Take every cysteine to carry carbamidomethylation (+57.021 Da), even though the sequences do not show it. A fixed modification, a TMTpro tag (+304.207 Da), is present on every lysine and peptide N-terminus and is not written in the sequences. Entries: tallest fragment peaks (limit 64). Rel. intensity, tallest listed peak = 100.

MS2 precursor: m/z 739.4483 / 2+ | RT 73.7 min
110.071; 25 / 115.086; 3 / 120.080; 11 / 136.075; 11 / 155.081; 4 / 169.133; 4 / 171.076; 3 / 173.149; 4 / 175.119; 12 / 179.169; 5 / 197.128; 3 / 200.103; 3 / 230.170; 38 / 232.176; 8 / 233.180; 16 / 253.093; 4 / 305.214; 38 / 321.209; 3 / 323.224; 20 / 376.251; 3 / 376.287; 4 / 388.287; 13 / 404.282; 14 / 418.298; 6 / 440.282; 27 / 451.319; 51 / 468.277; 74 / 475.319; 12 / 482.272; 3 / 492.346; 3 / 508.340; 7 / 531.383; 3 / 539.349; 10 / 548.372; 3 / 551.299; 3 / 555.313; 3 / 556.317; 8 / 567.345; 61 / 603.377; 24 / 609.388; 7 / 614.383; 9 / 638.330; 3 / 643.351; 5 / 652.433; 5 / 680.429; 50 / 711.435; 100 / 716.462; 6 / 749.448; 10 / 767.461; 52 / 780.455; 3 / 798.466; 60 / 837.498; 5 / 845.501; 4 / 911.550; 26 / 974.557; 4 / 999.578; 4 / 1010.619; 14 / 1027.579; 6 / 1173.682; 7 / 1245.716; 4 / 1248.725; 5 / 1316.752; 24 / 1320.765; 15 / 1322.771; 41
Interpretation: YVLSPYK
Assignment confidence: confident, 99%
PTMs: only the fixed ones
Theoretical neutral mass: 1476.8837 Da
Mass error: -1.1 ppm
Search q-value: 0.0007
Observed mass: 1476.882 Da
Residues whose order the peaks leave open: none
Explained peaks:
451.319 → y1
614.383 → y2
711.435 → y3
798.466 → y4
911.550 → y5
1010.619 → y6
468.277 → b1
567.345 → b2
680.429 → b3
767.461 → b4
1027.579 → b6
780.455 → y4-H2O
749.448 → b4-H2O
440.282 → a1
539.349 → a2
652.433 → a3
999.578 → a6
136.075 → immonium Y
305.214 → whole tag

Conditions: Sample from Homo sapiens. Enzymatic digestion was performed using trypsin. MS/MS on Orbitrap Exploris 480, fragmentation by HCD.